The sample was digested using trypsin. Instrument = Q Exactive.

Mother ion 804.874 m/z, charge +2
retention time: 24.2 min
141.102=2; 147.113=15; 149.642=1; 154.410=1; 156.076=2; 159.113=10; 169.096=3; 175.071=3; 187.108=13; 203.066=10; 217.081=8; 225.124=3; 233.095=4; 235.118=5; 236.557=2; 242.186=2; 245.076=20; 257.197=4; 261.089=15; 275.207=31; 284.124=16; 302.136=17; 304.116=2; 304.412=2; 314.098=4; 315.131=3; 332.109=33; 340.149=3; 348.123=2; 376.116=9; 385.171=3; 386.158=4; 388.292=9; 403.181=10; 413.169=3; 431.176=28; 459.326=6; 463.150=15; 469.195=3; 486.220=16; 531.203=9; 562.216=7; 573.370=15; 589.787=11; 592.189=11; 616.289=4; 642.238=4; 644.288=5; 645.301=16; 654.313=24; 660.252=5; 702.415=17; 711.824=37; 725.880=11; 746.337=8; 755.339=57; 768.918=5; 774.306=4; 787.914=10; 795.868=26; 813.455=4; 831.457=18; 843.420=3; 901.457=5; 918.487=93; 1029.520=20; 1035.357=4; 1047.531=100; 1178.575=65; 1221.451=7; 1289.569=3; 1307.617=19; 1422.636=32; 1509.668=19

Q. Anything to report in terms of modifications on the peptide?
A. None.

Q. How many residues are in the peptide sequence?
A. A total of 14 residues.

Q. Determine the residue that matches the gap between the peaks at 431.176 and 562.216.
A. Between the peaks lies a gap of 131.040, matching methionine (M), for which the residue mass is 131.040.

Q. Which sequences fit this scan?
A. VSDEMESEENAIKK (prob. 99%)

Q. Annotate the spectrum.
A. 147.113 y1+ | 159.113 a2+ | 169.096 b2-H2O+ | 175.071 int. SD-CO | 187.108 b2+ | 203.066 int. SD | 217.081 int. ES | 233.095 int. EM-CO | 242.186 int. IK | 245.076 int. DE | 257.197 y2-H2O+ | 261.089 int. EM | 275.207 y2+ | 284.124 b3-H2O+ | 302.136 b3+ | 314.098 int. SDE-H2O | 315.131 int. ENA | 332.109 int. SDE | 348.123 int. MES | 376.116 int. DEM | 388.292 y3+ | 403.181 a4+ | 413.169 b4-H2O+ | 431.176 b4+ | 459.326 y4+ | 463.150 int. SDEM | 562.216 b5+ | 573.370 y5+ | 589.787 y10++ | 645.301 y11-H2O++ | 654.313 y11++ | 702.415 y6+ | 711.824 y12++ | 746.337 y13-H2O++ | 755.339 y13++ | 795.868 parent-H2O++ | 831.457 y7+ | 901.457 y8-NH3+ | 918.487 y8+ | 1029.520 y9-H2O+ | 1047.531 y9+ | 1178.575 y10+ | 1221.451 b11+ | 1307.617 y11+ | 1422.636 y12+ | 1509.668 y13+

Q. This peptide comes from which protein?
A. (thale cress) hypothetical protein (AT9943_LOCUS5059, A0A7G2E7P8), residues 531 to 544; the same sequence is also encoded elsewhere (other genes: 1).

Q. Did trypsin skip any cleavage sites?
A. Count: 1. Location: after K13.